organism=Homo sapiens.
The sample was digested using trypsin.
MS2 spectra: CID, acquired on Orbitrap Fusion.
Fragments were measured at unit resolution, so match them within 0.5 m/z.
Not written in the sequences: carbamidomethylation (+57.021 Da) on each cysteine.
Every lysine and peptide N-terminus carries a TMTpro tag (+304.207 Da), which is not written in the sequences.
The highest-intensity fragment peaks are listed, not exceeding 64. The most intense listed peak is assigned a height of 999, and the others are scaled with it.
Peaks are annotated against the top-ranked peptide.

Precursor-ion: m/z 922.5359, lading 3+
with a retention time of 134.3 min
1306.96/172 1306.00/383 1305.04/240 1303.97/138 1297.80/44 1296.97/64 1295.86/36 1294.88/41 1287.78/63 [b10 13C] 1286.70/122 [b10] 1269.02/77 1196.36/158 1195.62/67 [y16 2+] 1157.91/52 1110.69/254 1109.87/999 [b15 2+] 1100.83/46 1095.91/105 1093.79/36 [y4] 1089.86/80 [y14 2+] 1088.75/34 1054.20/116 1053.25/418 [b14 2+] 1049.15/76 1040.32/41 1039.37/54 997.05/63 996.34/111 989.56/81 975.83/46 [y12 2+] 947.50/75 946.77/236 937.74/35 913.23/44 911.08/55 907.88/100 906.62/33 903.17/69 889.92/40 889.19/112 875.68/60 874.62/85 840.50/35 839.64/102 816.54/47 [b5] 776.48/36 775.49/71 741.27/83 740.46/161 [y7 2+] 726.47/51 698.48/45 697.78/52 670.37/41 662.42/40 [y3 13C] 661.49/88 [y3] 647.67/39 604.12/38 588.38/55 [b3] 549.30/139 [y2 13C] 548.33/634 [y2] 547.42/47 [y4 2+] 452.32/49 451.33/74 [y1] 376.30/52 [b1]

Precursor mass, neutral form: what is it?
With 1.00728 as the proton mass, (m/z − 1.00728) × 3 = 2764.586 Da.

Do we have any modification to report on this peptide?
Nope.

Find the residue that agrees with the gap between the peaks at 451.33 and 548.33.
The observed gap, 97.00, agrees with the residue mass of proline (P), 97.05.

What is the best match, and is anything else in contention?
* APDVEGQGLDWSLKIPK	99%